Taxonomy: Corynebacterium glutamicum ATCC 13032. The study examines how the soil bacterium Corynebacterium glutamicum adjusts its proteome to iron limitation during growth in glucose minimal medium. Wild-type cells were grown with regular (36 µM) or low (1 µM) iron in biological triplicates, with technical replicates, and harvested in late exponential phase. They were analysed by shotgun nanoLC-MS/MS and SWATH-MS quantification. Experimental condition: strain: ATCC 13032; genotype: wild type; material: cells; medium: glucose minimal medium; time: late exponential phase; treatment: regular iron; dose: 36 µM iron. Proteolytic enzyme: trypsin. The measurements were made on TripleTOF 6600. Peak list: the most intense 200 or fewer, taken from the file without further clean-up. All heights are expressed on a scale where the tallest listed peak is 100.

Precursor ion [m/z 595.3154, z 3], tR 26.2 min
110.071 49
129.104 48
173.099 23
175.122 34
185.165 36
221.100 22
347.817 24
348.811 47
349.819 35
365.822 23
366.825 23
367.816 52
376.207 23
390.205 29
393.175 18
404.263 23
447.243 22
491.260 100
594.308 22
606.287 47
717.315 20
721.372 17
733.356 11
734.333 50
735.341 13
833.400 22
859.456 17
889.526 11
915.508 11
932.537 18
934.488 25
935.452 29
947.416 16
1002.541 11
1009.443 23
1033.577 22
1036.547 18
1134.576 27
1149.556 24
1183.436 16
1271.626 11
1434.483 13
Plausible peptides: {"VLTAQHTVTVQDTGTGR": "99%"}
Precursor mass error: +1.1 ppm | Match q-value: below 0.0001 | Protein's organism: Corynebacterium glutamicum | Observed mass: 1782.924 Da
Ions assigned: 175.12 = y1, 390.21 = y4, 491.26 = y5, 606.29 = y6, 734.33 = y7, 833.40 = y8, 1134.58 = y11, 1271.63 = y12, 376.21 = b7 2+, 717.32 = y7-NH3, 934.49 = b9-NH3, 1033.58 = b10-NH3, 185.17 = a2, 110.07 = Imm-H, 735.34 = y7 M+1